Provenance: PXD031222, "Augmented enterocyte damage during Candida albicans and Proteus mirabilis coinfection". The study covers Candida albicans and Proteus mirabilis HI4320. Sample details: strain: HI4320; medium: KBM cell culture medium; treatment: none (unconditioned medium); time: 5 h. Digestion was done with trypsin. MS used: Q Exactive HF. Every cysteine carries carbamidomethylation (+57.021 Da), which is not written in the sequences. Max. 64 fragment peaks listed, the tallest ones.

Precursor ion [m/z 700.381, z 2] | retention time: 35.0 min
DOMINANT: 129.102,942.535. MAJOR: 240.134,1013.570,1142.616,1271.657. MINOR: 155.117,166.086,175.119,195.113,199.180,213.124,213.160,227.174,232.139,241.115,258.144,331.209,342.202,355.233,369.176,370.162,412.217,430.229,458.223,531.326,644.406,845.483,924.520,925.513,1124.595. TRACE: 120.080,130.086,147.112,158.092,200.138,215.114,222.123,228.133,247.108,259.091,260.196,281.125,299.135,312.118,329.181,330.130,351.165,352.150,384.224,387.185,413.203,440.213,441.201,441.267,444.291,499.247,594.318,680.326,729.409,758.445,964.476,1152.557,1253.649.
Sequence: KEEAPSNLSIVGR - very strong
Modified residues: none
Chemical formula: C59H102N18O21
Explained intensity: 70%
What each peak is:
- 175.12: y1
- 232.14: y2
- 331.21: y3
- 444.29: y4
- 531.33: y5
- 644.41: y6
- 758.45: y7
- 845.48: y8
- 942.54: y9
- 1013.57: y10
- 1142.62: y11
- 1271.66: y12
- 258.14: b2
- 387.19: b3
- 458.22: b4
- 158.09: y1-NH3
- 215.11: y2-NH3
- 924.52: y9-H2O
- 925.51: y9-NH3
- 1124.60: y11-H2O
- 1253.65: y12-H2O
- 240.13: b2-H2O
- 241.12: b2-NH3
- 369.18: b3-H2O
- 370.16: b3-NH3
- 440.21: b4-H2O
- 441.20: b4-NH3
- 430.23: a4
- 200.14: internal NL-CO
- 213.16: internal IV
- 228.13: internal NL
- 259.09: internal EE
- 281.13: internal PSN-H2O
- 299.14: internal PSN
- 312.12: internal EEA-H2O
- 330.13: internal EEA
- 412.22: internal PSNL
- 499.25: internal PSNLS